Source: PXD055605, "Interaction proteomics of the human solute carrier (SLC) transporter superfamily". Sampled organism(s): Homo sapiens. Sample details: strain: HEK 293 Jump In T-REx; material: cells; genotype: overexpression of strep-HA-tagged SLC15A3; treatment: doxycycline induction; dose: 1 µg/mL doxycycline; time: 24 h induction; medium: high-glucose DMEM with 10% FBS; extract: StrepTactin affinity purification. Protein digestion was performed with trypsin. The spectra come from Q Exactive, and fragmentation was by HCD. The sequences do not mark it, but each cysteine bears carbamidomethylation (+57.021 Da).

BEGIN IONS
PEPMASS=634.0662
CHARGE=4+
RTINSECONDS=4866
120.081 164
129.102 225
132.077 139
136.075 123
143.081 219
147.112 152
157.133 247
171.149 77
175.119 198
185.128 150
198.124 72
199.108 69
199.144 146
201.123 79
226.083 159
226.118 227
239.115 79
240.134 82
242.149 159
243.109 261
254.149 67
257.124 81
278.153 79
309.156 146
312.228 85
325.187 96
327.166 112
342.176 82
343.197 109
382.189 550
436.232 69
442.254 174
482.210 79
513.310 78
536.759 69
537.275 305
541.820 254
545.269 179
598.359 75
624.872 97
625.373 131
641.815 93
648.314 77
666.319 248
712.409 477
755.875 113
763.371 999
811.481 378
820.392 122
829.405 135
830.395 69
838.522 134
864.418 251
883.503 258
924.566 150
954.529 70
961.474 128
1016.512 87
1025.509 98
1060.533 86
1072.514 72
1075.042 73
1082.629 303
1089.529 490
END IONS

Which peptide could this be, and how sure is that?
AANQVEETLHTHLPQTPETNFR [secure]

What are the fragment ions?
120.081: Imm-F
143.081: b2+
175.119: y1+
239.115: b3-H2O+
257.124: b3+
309.156: internal-PQT-H2O
327.166: internal-PQT
342.176: internal-NQV
382.189: y6++
436.232: y3+
536.759: y9-NH3++
537.275: y4+
545.269: y9++
648.314: y5-H2O+
666.319: y5+
763.371: y6+
864.418: y7+
1025.509: y17++
1075.042: y18++
1089.529: y9+

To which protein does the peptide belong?
Zinc finger MYM-type protein 4 (ZMYM4, Q5VZL5), residues 202 to 223.

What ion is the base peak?
At m/z 763.371: y6+, corresponding to the last 6 residues (PETNFR), charge 1+.